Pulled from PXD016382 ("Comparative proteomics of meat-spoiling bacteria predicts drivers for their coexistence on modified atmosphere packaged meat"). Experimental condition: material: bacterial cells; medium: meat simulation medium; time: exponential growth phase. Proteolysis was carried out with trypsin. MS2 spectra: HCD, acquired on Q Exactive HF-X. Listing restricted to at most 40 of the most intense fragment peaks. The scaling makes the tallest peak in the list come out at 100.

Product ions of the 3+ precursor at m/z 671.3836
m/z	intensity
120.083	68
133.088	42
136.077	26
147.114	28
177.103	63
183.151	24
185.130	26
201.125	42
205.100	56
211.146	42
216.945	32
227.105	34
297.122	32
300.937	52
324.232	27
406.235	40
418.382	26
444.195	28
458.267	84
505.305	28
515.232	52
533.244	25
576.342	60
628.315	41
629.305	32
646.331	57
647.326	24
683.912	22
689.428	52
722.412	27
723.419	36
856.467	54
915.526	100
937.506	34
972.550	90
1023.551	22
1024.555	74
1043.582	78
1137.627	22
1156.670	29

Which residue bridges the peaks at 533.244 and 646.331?
With a residue mass of 113.084, leucine or isoleucine (L/I) matches the gap of 113.087.

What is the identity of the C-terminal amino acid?
Lysine, i.e. K.

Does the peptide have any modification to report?
Nope.

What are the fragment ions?
y1 +K 147.11 | y4 +AST 406.24 | y5 +V 505.31 | y6 +A 576.34 | y7 +I 689.43 | y9 +PE 915.53 | y9^2 458.27 | y10 +G 972.55 | y11 +A 1043.58 | y12 +L 1156.67 | y14^2 +PL 683.91 | b5 533.24 | b6 +L 646.33 | b8 +PL 856.47 | b3-H2O 297.12 | b4-H2O 444.20 | b5-H2O 515.23 | b6-H2O 628.32 | b6-NH3 629.31 | internal LP-CO 183.15 | internal AL 185.13 | internal LP 211.15 | internal PE 227.11 | internal LPL 324.23 | immonium F 120.08

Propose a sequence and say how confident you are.
EANFALPLLAGPEIAVASTK
Confidence: high

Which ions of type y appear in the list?
y1, y4, y5, y6, y7, y9, y10, y11, y12 and y14.

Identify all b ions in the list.
b5, b6 and b8.

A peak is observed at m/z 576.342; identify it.
That's y6 at m/z 576.342, in other words the last 6 residues (AVASTK), charge 1+.

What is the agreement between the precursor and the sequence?
Computed m/z 671.3736, giving +14.9 ppm error.